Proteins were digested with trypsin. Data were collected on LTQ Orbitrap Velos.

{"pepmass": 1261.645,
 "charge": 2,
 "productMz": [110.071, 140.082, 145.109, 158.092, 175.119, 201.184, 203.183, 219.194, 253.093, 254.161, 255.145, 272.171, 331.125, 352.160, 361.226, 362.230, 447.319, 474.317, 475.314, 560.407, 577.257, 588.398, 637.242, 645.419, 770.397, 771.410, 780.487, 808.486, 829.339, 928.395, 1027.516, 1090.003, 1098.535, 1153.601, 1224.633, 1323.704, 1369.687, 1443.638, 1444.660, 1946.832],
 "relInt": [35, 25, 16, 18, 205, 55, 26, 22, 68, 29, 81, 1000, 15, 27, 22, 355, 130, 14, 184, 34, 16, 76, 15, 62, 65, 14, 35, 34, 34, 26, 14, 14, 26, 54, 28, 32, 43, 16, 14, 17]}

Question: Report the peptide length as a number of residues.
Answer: It has 20 residues.

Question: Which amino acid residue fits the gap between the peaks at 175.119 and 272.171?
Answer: The observed gap, 97.052, agrees with the residue mass of proline (P), 97.053.

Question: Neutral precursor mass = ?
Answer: Neutral mass = 2 × (m/z − 1.00728) = 2521.275 Da.

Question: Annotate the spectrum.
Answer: 175.119 = y1 +R, 272.171 = y2 +P, 770.397 = y6, 1369.687 = y12, 362.230 = b1 +(+304.21)-G, 475.314 = b2 +I, 588.398 = b3 +L, 645.419 = b4 +G, 808.486 = b5 +Y, 1153.601 = b8 +TED, 1224.633 = b9 +A, 1323.704 = b10 +V, 158.092 = y1-NH3, 254.161 = y2-H2O, 255.145 = y2-NH3, 447.319 = a2, 560.407 = a3, 780.487 = a5, 253.093 = HD internal, 331.125 = SQD internal, 352.160 = VHD internal, 110.071 = imm(H)

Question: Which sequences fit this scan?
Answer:
#1 (+304.21)-GILGYTEDAVVSQDFVHDPR (0.99)

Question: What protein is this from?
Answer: Glyceraldehyde-3-phosphate dehydrogenase (GapC2, Q9M7R3), residues 272 to 291.

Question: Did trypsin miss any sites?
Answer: Zero missed sites.

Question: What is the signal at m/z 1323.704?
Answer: The signal at m/z 1323.704 corresponds to b10, namely the first 10 residues (GILGYTEDAV), charge 1+.